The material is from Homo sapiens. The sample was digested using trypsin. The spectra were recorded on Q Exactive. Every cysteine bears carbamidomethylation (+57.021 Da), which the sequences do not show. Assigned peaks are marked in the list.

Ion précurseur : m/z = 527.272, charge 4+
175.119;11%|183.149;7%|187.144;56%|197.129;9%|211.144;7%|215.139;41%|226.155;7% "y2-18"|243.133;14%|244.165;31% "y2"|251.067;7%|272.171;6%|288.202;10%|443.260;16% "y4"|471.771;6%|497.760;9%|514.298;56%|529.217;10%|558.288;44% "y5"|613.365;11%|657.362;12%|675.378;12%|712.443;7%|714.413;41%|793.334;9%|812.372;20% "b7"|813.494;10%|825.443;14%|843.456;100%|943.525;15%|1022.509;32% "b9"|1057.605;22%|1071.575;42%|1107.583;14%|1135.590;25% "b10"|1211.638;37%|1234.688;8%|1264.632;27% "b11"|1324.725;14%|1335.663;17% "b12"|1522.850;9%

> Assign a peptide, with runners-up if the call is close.
TKGECHVPILEANVDAQPK
Confidence in the match: very strong, 99%